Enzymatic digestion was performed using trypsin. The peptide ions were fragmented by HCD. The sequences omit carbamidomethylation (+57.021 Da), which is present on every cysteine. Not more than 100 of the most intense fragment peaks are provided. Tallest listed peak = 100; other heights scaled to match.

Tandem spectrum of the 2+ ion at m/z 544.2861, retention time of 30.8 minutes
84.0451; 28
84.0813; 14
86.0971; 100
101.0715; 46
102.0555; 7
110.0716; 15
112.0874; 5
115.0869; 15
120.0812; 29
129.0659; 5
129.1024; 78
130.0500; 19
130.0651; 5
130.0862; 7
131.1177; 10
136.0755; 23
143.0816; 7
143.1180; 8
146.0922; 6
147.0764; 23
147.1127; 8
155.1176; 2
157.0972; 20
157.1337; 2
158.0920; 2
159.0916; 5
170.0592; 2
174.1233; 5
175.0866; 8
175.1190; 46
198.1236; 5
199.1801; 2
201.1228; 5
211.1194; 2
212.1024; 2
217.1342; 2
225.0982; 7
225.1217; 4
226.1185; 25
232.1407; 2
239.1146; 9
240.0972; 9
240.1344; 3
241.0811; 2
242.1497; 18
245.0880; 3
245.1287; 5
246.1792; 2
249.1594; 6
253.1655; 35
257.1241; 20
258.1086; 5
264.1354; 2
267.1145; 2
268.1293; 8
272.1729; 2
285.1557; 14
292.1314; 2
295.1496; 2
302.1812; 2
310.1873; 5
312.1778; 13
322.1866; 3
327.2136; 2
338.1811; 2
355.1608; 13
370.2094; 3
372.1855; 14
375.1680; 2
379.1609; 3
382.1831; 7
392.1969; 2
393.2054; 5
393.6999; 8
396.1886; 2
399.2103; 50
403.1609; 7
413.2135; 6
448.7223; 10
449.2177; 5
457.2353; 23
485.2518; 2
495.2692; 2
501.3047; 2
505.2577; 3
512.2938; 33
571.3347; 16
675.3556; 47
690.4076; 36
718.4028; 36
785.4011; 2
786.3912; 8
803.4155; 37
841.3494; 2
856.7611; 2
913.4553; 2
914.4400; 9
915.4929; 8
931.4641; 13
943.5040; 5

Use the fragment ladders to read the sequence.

Precursor m/z 544.2861, charge 2+, neutral mass 1086.558 Da.

y series from the C-terminal end, starting value H2O + H+ (19.018):
y1 175.1190: +156.1012 = R
y2 312.1778: +137.0588 = H
y3 399.2103: +87.0325 = S
y4 512.2938: +113.0835 = L/I
y5 675.3556: +163.0618 = Y
y6 803.4155: +128.0599 = Q
Step from the final y ion to the whole peptide (MH+): 284.15 = a gap that fits Q + R (order open)

Here is the b series, read from the N-terminus and starting from a proton (1.007):
b 157.0972: +156.0899 = a gap that fits R, or G + V (order open)
b 285.1557: +128.0585 = Q
b 413.2135: +128.0578 = Q
b 913.4553: +500.2418 = unidentified residues
From the last b ion up to MH+ less water: 156.10 = R

Reading, N- to C-terminus: <156.0899>QQYLSHR (unresolved stretches are given as masses). Mass does not tell L from I, so L stands for either.

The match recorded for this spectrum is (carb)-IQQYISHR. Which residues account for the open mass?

156.0899 = (carb)-I (calculated 156.090)
The peptide's calculated mass is 1086.557 Da.

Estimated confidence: 0.99
Identified fragments: y1 175.12; y2 312.18; y3 399.21; y4 512.29; y5 675.36; y5 2+ 338.18; y6 803.42; b1 157.10; b2 285.16; b3 413.21; b7 913.46; y1-NH3 158.09; y2-NH3 295.15; y3-NH3 382.18; y4-NH3 495.27; y6-H2O 785.40; y6-NH3 786.39; y6-H2O 2+ 393.21; y6-NH3 2+ 393.70; y7-NH3 914.44; b2-NH3 268.13; b3-NH3 396.19; a1 129.10; int IS 201.12; int SH 225.10; int QQ 257.12; int QY-CO 264.14; int QY 292.13; immonium Q-NH3 84.05; immonium L/I 86.10; immonium Q 101.07; immonium H 110.07; immonium R-NH3 112.09; immonium Y 136.08